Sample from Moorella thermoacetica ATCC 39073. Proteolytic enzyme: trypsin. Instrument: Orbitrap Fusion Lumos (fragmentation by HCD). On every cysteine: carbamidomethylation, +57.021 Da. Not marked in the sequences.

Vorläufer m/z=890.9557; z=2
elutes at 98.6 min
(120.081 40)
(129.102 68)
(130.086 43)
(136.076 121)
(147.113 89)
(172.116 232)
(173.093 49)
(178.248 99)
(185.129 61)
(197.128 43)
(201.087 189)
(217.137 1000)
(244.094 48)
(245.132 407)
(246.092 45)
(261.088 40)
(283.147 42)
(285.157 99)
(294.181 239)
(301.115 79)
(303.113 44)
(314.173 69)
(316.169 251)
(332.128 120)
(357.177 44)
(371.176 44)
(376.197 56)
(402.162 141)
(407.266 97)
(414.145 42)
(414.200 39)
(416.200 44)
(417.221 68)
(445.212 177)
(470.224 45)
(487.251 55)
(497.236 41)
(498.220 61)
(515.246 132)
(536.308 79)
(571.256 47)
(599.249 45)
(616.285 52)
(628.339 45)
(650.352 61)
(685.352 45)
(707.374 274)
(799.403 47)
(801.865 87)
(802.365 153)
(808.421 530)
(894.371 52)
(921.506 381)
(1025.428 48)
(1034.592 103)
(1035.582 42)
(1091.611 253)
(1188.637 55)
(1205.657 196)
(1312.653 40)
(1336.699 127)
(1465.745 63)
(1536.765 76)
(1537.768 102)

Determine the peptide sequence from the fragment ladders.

In neutral form, the 2+ precursor at m/z 890.9557 has a mass of 1779.897 Da.

With water plus a proton (19.018) as the starting point, the y ladder from the C-terminus reads:
y1 147.113: +128.095 = K
y2 294.181: +147.068 = F
y3 407.266: +113.085 = L/I
y4 536.308: +129.042 = E
y5 650.352: +114.044 = N
y6 707.374: +57.022 = G
y7 808.421: +101.047 = T
y8 921.506: +113.085 = L/I
y9 1034.592: +113.086 = L/I
y10 1091.611: +57.019 = G
y11 1205.657: +114.046 = N
y12 1336.699: +131.042 = M
y13 1465.745: +129.046 = E
y14 1536.765: +71.020 = A
Delta (MH+ - last y): 244.14 = a mass that would fit F + P, or L/I + M

Reading the b ions from the N-terminus, with a proton (1.007) as the start:
b2 245.132: +244.125 = a mass that would fit F + P, or L/I + M
b3 316.169: +71.037 = A
b4 445.212: +129.043 = E

These steps get as far as <gap 244.125>AEMNGLLTGNELFK, leaving the gaps open. Each L may be isoleucine.

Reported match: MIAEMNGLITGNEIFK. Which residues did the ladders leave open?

244.125 Da is MI, whose residues add up to 244.125.
Peptide mass: 1779.890 Da (calculated).

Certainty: firm
Ions assigned: 120.08 imm(F) | 129.10 y1-H2O | 130.09 y1-NH3 | 147.11 y1 | 173.09 internal AE-CO | 185.13 internal IA | 201.09 internal AE | 217.14 a2 | 244.09 internal NE | 245.13 b2 | 246.09 internal MN | 261.09 internal EM | 285.16 internal NGL | 294.18 y2 | 301.12 internal GNE | 303.11 internal MNG | 314.17 internal IAE | 316.17 b3 | 332.13 internal AEM | 357.18 internal NEI | 402.16 internal TGNE | 407.27 y3 | 414.20 internal GNEI | 416.20 internal MNGL | 445.21 b4 | 536.31 y4 | 650.35 y5 | 707.37 y6 | 808.42 y7 | 921.51 y8 | 1034.59 y9 | 1091.61 y10 | 1188.64 y11-NH3 | 1205.66 y11 | 1336.70 y12 | 1465.75 y13 | 1536.77 y14 | 1537.77 y14 iso1